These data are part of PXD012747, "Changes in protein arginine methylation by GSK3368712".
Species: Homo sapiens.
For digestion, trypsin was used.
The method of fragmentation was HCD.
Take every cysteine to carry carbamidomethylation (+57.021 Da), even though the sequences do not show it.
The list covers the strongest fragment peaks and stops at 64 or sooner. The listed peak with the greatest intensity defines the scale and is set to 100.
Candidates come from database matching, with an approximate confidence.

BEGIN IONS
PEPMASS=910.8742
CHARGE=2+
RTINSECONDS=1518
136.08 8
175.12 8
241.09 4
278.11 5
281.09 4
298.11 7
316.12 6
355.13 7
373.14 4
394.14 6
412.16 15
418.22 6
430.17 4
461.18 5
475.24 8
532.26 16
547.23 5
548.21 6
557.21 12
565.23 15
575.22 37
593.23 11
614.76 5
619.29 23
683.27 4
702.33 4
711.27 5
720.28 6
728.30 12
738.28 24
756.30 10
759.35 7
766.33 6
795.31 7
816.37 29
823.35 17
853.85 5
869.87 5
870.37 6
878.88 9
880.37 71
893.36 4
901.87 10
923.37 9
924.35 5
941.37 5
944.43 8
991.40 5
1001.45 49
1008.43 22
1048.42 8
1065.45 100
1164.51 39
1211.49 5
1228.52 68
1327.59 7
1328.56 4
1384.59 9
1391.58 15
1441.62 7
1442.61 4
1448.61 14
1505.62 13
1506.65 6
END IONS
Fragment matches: y11 = 1065.45 | y9 = 880.37 | y12 = 1228.52 | y11-CH4SO = 1001.45 | y12-CH4SO = 1164.51 | b8-H2O = 575.22 | y9-CH4SO = 816.37 | b9-H2O = 738.28 | y6 = 619.29 | y10 = 1008.43 | y8 = 823.35 | y5 = 532.26 | b7-H2O = 412.16 | y13 = 1391.58 | a8 = 565.23 | y14 = 1448.61 | y15 = 1505.62 | a9 = 728.30 | b8 = 593.23 | b9 = 756.30 | precursor-H2O++ = 901.87 | precursor-CH4SO++ = 878.88 | b11-H2O = 923.37 | y14-CH4SO = 1384.59 | y10-CH4SO = 944.43 | immonium Y = 136.08 | y4 = 475.24 | y1 = 175.12 | y11-NH3 = 1048.42 | b10-H2O = 795.31 | b5-H2O = 298.11 | y15-CH4SO = 1441.62 | b6-H2O = 355.13 | y8-CH4SO = 759.35 | y7 = 766.33 | b5 = 316.12 | y3 = 418.22 | y10-NH3 = 991.40 | y12++ = 614.76 | y12-NH3 = 1211.49 | b11-NH3 = 924.35 | y18++ = 853.85 | b11 = 941.37 | internal GGY = 278.11 | b6 = 373.14 | y7-CH4SO = 702.33 | b7 = 430.17
Peptide: GGGGSGGYYGQGGM(ox)SGGGWR
How sure: 0.99
Modifications: oxidation on M14
Elemental formula: C75H105N25O27S
Theoretical neutral mass: 1819.7332 Da
Mass error: +0.3 ppm
Explained intensity: 89%
Cleavages seen: 15 of 19
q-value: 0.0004
Source protein: Heterogeneous nuclear ribonucleoprotein H3 (HNRNPH3, P31942)
Position in protein: 324-343
Observed mass: 1819.734 Da
Residues whose order the peaks leave open: G3-S5, G18-W19